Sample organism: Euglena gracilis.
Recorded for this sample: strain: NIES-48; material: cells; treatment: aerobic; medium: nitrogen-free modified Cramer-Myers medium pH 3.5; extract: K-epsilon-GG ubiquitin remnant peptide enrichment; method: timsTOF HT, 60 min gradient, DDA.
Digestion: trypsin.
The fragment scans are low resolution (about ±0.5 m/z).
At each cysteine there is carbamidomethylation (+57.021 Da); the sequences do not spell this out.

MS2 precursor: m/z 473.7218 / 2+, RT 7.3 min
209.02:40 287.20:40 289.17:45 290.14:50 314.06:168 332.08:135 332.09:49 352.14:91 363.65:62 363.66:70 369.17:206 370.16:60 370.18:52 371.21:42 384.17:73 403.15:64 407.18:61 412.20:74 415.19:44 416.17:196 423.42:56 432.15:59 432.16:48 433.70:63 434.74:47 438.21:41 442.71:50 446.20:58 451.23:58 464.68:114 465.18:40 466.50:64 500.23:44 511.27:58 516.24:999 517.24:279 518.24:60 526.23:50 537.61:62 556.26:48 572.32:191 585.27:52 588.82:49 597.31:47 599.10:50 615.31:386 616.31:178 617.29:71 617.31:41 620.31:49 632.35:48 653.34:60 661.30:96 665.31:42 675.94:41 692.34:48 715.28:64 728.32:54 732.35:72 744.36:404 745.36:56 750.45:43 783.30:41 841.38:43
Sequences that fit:
#1 DSEVFHGR (99%)
Monoisotopic mass: 945.4304 Da
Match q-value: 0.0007
Protein: Chloroplast light-harvesting complex II protein (Lhcbm10, A8HPH1)
Location: 191-198
Measured neutral mass: 945.429 Da
Stretches of unproven order: G7-R8
Interpreted peaks: y3 (369.17), y4 (516.24), y5 (615.31), y6 (744.36), y7(2+) (416.17), b3 (332.08), b6 (715.28), y3-NH3 (352.14), b3-H2O (314.06), precursor-H2O(2+) (464.68), y3 13C (370.16), y4 13C (517.24), y5 13C (616.31), y6 13C (745.36)